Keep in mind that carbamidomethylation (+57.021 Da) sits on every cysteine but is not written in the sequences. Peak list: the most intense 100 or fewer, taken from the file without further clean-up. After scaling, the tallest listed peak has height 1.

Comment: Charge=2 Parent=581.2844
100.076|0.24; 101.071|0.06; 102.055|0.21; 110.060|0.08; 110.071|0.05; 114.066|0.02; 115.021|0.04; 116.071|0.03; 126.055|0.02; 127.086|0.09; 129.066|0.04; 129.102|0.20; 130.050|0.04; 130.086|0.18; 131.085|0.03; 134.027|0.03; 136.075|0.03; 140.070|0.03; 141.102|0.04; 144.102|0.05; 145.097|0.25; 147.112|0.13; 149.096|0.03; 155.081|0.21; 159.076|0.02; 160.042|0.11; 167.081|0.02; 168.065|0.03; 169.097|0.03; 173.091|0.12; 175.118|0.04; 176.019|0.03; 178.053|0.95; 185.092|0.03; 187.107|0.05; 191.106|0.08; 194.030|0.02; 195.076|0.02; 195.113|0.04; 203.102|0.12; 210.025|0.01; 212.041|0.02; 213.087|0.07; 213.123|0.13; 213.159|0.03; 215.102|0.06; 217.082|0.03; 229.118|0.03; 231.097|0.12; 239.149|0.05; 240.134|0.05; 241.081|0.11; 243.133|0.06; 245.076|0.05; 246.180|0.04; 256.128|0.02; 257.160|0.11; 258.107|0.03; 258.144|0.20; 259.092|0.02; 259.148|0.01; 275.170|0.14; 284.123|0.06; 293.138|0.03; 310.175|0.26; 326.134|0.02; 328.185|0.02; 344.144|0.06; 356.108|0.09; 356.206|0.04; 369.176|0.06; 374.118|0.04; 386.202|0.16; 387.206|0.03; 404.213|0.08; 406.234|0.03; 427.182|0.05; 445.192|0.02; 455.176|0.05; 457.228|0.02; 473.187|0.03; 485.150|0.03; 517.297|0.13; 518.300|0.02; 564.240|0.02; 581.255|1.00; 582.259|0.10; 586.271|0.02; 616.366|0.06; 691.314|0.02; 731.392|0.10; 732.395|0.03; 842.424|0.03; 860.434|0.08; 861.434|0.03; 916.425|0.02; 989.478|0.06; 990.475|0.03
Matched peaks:
147.112  y1
275.170  y2
404.213  y3
517.297  y4
616.366  y5
731.392  y6
860.434  y7
989.478  y8
173.091  b2
129.102  y1-H2O
130.086  y1-NH3
257.160  y2-H2O
258.144  y2-NH3
386.202  y3-H2O
842.424  y7-H2O
155.081  b2-H2O
284.123  b3-H2O
145.097  a2
326.134  int(EDV-H2O)
328.185  int(DVL)
344.144  int(EDV)
356.108  int(EED-H2O)
374.118  int(EED)
457.228  int(EDVL)
473.187  int(EEDV)
101.071  immonium Q
102.055  immonium E
259.148  y2-NH3 isotope
387.206  y3-H2O isotope
518.300  y4 isotope
732.395  y6 isotope
861.434  y7 isotope
990.475  y8 isotope
First choice: ATEEDVLEQK
Reliability: almost certain, 99%
Molecular formula: C48H80N12O21 | Theoretical neutral mass: 1160.5561 Da | Mass error: -1.6 ppm | Explained intensity: 37% | Bonds covered: 8 of 9

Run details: Material from Rattus norvegicus was analysed. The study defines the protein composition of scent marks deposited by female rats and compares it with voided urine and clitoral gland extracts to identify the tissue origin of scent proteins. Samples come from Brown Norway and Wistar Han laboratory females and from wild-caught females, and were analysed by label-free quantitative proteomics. Sample conditions: method: nanoLC-MS/MS, data-dependent acquisition, label-free. Proteins were proteolysed with trypsin.